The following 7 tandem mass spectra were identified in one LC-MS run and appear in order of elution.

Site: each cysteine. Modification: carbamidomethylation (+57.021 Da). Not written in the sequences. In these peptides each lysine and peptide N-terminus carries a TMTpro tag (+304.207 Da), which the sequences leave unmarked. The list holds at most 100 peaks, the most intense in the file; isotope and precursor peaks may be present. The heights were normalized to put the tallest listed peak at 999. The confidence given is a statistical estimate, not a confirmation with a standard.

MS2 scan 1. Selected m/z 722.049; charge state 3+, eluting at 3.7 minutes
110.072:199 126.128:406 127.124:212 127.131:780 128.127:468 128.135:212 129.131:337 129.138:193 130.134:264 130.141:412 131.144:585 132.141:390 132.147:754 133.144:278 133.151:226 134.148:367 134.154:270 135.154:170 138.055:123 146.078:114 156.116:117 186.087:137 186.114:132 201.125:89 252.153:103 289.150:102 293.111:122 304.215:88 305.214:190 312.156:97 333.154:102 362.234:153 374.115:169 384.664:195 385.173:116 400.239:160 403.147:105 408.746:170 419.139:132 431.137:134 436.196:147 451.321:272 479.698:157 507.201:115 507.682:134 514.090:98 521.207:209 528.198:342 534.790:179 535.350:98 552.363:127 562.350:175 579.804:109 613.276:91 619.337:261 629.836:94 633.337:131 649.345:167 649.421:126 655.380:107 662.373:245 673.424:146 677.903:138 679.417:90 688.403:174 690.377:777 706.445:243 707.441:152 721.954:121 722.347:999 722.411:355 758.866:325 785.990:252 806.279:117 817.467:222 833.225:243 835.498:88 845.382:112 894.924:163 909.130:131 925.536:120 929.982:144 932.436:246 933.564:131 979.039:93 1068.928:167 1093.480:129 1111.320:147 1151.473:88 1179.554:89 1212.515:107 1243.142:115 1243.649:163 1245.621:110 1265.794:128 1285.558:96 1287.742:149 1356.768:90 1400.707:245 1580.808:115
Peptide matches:
  GEAGAPGEEDIQGPTK (highly likely)
Calculated mass: 2163.1305 Da
Protein match: Secretogranin-1 (CHGB, P05060)
Location: 102-117
Taxon: Homo sapiens
Precursor neutral mass: 2163.125 Da
Interpreted peaks: 126.128 = reporter, 127.124 = reporter, 127.131 = reporter, 128.127 = reporter, 128.135 = reporter, 129.131 = reporter, 129.138 = reporter, 130.134 = reporter, 130.141 = reporter, 131.144 = reporter, 132.141 = reporter, 132.147 = reporter, 133.144 = reporter, 133.151 = reporter, 134.148 = reporter, 134.154 = reporter, 135.154 = reporter, 305.214 = intact tag, 362.234 = b1+, 408.746 = y5-H2O++, 451.321 = y1+, 535.350 = y2-NH3+, 552.363 = y2+, 619.337 = b4+, 649.421 = y3+, 690.377 = b5+, 706.445 = y4+, 817.467 = y5-NH3+

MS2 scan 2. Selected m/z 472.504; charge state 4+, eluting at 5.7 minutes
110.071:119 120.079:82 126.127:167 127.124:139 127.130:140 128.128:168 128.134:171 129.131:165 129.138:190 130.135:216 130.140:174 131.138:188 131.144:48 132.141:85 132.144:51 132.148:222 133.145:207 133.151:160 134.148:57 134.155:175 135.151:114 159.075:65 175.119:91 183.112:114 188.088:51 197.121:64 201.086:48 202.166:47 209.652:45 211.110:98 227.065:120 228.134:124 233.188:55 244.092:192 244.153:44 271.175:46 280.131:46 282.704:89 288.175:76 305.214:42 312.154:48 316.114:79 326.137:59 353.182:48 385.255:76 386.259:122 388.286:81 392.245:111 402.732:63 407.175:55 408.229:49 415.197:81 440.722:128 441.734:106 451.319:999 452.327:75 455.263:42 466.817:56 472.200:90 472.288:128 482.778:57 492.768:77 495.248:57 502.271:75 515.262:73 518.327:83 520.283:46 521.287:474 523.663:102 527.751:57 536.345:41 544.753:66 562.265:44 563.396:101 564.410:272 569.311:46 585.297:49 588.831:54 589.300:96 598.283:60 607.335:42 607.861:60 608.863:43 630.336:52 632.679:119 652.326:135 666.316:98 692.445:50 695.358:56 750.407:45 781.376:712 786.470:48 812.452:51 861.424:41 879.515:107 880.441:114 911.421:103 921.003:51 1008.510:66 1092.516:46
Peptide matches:
  SEMEVQDAELK (almost certain)
Calculated mass: 1885.9952 Da
Protein match: Proliferation-associated protein 2G4 (PA2G4, Q9UQ80)
Location: 345-355
Taxon: Homo sapiens
Precursor neutral mass: 1885.987 Da
Interpreted peaks: 126.127 = reporter, 127.124 = reporter, 127.130 = reporter, 128.128 = reporter, 128.134 = reporter, 129.131 = reporter, 129.138 = reporter, 130.135 = reporter, 130.140 = reporter, 131.138 = reporter, 131.144 = reporter, 132.141 = reporter, 132.144 = reporter, 132.148 = reporter, 133.145 = reporter, 133.151 = reporter, 134.148 = reporter, 134.155 = reporter, 135.151 = reporter, 282.704 = y2++, 305.214 = intact tag, 316.114 = internal-DAE, 392.245 = b1+, 451.319 = y1+, 472.200 = internal-EVQD, 521.287 = b2+, 564.410 = y2+, 652.326 = b3+, 781.376 = b4+, 879.515 = y5+, 880.441 = b5+, 1008.510 = b6+

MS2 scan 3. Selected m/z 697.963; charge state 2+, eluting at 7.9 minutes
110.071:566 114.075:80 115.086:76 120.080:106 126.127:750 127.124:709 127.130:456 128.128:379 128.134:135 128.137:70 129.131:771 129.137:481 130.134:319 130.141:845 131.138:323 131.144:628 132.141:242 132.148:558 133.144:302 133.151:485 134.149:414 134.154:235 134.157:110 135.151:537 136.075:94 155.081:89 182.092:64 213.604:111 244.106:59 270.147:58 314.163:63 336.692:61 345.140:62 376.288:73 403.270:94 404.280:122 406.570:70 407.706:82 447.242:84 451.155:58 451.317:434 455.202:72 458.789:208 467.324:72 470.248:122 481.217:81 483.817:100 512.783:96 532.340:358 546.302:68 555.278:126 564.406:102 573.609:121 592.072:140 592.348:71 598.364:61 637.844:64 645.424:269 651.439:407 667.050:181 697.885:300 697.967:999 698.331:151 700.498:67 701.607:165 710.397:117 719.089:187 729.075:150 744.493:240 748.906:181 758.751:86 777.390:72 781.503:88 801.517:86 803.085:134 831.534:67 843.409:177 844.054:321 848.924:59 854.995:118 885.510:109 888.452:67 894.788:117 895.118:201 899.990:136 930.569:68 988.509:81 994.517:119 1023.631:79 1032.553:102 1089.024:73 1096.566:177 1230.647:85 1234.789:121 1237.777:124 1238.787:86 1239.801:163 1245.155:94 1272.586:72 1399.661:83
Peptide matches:
  VQIVSIK (highly likely)
Calculated mass: 1393.9154 Da
Protein match: Guanine nucleotide-binding protein subunit alpha-13 (GNA13, Q14344)
Location: 300-306
Taxon: Homo sapiens
Precursor neutral mass: 1393.911 Da
Interpreted peaks: 126.127 = reporter, 127.124 = reporter, 127.130 = reporter, 128.128 = reporter, 128.134 = reporter, 128.137 = reporter, 129.131 = reporter, 129.137 = reporter, 130.134 = reporter, 130.141 = reporter, 131.138 = reporter, 131.144 = reporter, 132.141 = reporter, 132.148 = reporter, 133.144 = reporter, 133.151 = reporter, 134.149 = reporter, 134.154 = reporter, 134.157 = reporter, 135.151 = reporter, 376.288 = a1+, 404.280 = b1+, 451.317 = y1+, 532.340 = b2+, 564.406 = y2+, 645.424 = b3+, 651.439 = y3+, 697.967 = p++, 744.493 = b4+, 831.534 = b5+

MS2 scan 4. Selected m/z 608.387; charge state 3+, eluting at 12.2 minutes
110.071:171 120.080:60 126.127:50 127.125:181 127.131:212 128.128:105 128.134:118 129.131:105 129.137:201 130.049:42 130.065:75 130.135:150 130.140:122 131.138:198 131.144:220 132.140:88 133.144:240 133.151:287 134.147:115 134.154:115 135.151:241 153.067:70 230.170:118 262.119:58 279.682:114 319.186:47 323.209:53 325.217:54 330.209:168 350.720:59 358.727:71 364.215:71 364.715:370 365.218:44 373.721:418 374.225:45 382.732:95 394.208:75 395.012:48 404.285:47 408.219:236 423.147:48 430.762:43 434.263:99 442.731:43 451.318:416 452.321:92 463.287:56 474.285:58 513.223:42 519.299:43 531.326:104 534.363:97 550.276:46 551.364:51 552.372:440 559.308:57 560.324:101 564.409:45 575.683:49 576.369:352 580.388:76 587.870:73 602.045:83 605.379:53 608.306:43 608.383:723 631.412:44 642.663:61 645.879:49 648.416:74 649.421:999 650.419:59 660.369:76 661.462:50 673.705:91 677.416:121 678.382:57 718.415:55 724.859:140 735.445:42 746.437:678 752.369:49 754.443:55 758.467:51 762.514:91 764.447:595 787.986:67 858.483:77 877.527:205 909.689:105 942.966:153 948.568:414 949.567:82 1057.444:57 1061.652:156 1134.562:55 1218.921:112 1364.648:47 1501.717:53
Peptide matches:
  GTLTSLALLPTK (almost certain)
Calculated mass: 1822.1425 Da
Protein match: WD repeat-containing protein 81 (WDR81, Q562E7)
Location: 1914-1925
Taxon: Homo sapiens
Precursor neutral mass: 1822.139 Da
Interpreted peaks: 126.127 = reporter, 127.125 = reporter, 127.131 = reporter, 128.128 = reporter, 128.134 = reporter, 129.131 = reporter, 129.137 = reporter, 130.135 = reporter, 130.140 = reporter, 131.138 = reporter, 131.144 = reporter, 132.140 = reporter, 133.144 = reporter, 133.151 = reporter, 134.147 = reporter, 134.154 = reporter, 135.151 = reporter, 325.217 = y3++, 451.318 = y1+, 452.321 = y1+ isotope, 463.287 = b2+, 534.363 = y2-H2O+, 552.372 = y2+, 576.369 = b3+, 631.412 = y3-H2O+, 649.421 = y3+, 650.419 = y3+ isotope, 677.416 = b4+, 746.437 = b5-H2O+, 762.514 = y4+, 764.447 = b5+, 877.527 = b6+, 948.568 = b7+, 949.567 = b7+ isotope, 1061.652 = b8+

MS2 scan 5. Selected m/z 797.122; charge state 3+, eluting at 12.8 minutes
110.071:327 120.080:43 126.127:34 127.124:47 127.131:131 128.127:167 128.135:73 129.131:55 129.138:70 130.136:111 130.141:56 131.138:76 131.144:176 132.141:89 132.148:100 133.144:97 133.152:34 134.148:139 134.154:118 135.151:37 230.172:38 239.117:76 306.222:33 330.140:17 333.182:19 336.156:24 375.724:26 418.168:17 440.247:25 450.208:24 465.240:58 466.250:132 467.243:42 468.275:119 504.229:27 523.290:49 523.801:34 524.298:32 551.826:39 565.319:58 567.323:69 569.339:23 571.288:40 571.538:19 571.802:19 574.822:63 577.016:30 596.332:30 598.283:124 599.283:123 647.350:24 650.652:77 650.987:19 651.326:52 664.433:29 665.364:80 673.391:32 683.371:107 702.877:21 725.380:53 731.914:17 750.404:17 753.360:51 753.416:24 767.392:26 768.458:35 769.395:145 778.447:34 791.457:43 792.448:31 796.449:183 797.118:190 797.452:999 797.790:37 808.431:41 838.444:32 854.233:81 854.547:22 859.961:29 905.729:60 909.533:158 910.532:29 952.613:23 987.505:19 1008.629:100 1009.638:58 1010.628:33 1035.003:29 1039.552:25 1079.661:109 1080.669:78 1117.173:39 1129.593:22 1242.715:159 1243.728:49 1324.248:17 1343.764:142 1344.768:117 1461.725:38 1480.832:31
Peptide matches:
  YGASLLHTYAGPSLLVLGPR (almost certain)
Calculated mass: 2388.3490 Da
Protein match: Unconventional myosin-XVIIIa (MYO18A, Q92614)
Location: 429-448
Taxon: Homo sapiens
Precursor neutral mass: 2388.344 Da
Interpreted peaks: 110.071 = Imm-H, 126.127 = reporter, 127.124 = reporter, 127.131 = reporter, 128.127 = reporter, 128.135 = reporter, 129.131 = reporter, 129.138 = reporter, 130.136 = reporter, 130.141 = reporter, 131.138 = reporter, 131.144 = reporter, 132.141 = reporter, 132.148 = reporter, 133.144 = reporter, 133.152 = reporter, 134.148 = reporter, 134.154 = reporter, 135.151 = reporter, 336.156 = internal-TYA, 468.275 = b1+, 523.801 = b7++, 524.298 = b7++ isotope, 565.319 = b8-H2O++, 596.332 = b3+, 665.364 = b4-H2O+, 683.371 = b4+, 731.914 = y14-H2O++, 778.447 = b5-H2O+, 791.457 = p-NH3+++, 797.118 = p+++, 854.547 = y8+, 909.533 = b6+, 910.532 = b6+ isotope, 1008.629 = y10+, 1009.638 = y10+ isotope, 1079.661 = y11+, 1080.669 = y11+ isotope, 1242.715 = y12+, 1243.728 = y12+ isotope, 1343.764 = y13+, 1344.768 = y13+ isotope, 1480.832 = y14+

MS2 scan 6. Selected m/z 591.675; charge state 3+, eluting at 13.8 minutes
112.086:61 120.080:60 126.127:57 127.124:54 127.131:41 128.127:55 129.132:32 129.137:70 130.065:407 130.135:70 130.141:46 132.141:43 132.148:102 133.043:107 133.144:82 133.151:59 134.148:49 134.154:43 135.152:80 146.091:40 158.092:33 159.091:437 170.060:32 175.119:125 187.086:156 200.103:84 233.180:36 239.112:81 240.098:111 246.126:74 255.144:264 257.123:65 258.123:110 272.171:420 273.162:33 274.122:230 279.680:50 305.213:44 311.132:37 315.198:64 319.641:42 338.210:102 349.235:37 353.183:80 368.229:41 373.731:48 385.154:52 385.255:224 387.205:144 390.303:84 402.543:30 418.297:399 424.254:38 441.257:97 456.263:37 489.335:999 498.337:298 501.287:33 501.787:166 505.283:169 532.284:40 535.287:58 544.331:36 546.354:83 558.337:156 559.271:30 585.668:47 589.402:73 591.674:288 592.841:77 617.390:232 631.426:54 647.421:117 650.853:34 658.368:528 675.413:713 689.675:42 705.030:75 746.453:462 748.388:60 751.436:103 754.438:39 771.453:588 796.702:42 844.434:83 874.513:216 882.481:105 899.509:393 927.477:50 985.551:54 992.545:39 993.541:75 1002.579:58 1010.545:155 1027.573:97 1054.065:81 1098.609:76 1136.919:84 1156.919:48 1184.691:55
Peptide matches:
  LAWAQQLCLLPR (almost certain)
Calculated mass: 1772.0092 Da
Protein match: Ral GTPase-activating protein subunit beta (RALGAPB, Q86X10)
Location: 985-996
Taxon: Homo sapiens
Precursor neutral mass: 1772.003 Da
Interpreted peaks: 112.086 = Imm-R-NH3, 126.127 = reporter, 127.124 = reporter, 127.131 = reporter, 128.127 = reporter, 129.132 = reporter, 129.137 = reporter, 130.135 = reporter, 130.141 = reporter, 132.141 = reporter, 132.148 = reporter, 133.043 = Imm-C(cam), 133.144 = reporter, 133.151 = reporter, 134.148 = reporter, 134.154 = reporter, 135.152 = reporter, 158.092 = y1-NH3+, 159.091 = Imm-W, 175.119 = y1+, 200.103 = internal-AQ, 246.126 = internal-LC-CO, 255.144 = y2-NH3+, 257.123 = internal-QQ, 258.123 = internal-AW, 272.171 = y2+, 274.122 = internal-LC, 305.213 = intact tag, 368.229 = y3-NH3+, 385.255 = y3+, 387.205 = internal-LCL, 390.303 = a1+, 418.297 = b1+, 489.335 = b2+, 498.337 = y4+, 585.668 = p-H2O+++, 591.674 = p+++, 647.421 = a3+, 658.368 = y5+, 675.413 = b3+, 746.453 = b4+, 771.453 = y6+, 874.513 = b5+, 882.481 = y7-NH3+, 899.509 = y7+, 985.551 = b6-NH3+, 1002.579 = b6+, 1010.545 = y8-NH3+, 1027.573 = y8+, 1098.609 = y9+

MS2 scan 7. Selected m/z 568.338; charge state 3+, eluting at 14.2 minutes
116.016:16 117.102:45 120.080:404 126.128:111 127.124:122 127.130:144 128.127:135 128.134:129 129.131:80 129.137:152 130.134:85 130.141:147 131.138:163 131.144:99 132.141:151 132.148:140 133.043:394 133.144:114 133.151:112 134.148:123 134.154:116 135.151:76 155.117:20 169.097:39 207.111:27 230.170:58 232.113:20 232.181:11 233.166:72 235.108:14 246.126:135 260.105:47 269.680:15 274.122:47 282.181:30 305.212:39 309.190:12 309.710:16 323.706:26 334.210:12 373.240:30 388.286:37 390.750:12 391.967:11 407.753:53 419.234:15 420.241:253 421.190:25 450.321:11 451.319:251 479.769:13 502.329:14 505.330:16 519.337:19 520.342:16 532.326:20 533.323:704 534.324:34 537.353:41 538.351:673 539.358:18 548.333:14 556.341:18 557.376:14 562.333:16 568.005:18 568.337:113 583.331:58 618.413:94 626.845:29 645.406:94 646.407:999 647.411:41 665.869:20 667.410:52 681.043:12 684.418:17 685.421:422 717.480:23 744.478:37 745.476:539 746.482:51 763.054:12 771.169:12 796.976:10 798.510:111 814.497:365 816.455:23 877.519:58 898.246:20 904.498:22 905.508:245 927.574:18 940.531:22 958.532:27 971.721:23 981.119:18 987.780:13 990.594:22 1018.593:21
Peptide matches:
  DLIVCLFSK (almost certain)
Calculated mass: 1701.9985 Da
Protein match: Unconventional myosin-Id (MYO1D, O94832)
Location: 926-934
Taxon: Homo sapiens
Precursor neutral mass: 1701.992 Da
Interpreted peaks: 120.080 = Imm-F, 126.128 = reporter, 127.124 = reporter, 127.130 = reporter, 128.127 = reporter, 128.134 = reporter, 129.131 = reporter, 129.137 = reporter, 130.134 = reporter, 130.141 = reporter, 131.138 = reporter, 131.144 = reporter, 132.141 = reporter, 132.148 = reporter, 133.043 = Imm-C(cam), 133.144 = reporter, 133.151 = reporter, 134.148 = reporter, 134.154 = reporter, 135.151 = reporter, 207.111 = internal-FS-CO, 232.113 = internal-VC-CO, 235.108 = internal-FS, 246.126 = internal-CL-CO, 260.105 = internal-VC, 269.680 = y2++, 274.122 = internal-CL, 305.212 = intact tag, 334.210 = y3-H2O++, 390.750 = y4-H2O++, 420.241 = b1+, 421.190 = internal-CLF, 451.319 = y1+, 479.769 = y5++, 505.330 = a2+, 520.342 = y2-H2O+, 533.323 = b2+, 534.324 = b2+ isotope, 538.351 = y2+, 539.358 = y2+ isotope, 562.333 = p-H2O+++, 568.337 = p+++, 618.413 = a3+, 646.407 = b3+, 647.411 = b3+ isotope, 667.410 = y3-H2O+, 685.421 = y3+, 717.480 = a4+, 745.476 = b4+, 746.482 = b4+ isotope, 798.510 = y4+, 905.508 = b5+, 940.531 = y5-H2O+, 958.532 = y5+, 990.594 = a6+, 1018.593 = b6+

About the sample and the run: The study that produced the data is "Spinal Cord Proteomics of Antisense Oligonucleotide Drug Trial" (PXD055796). Taxon: Homo sapiens. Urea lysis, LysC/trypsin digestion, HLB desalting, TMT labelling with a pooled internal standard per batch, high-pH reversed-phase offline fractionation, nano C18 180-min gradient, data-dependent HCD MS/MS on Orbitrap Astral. Conditions of this sample: run type: fraction series; material: spinal cord tissue; extract: high-pH reversed-phase peptide fraction; fraction: 43. The peptides come from proteins digested with trypsin. Measured on Orbitrap Astral (HCD).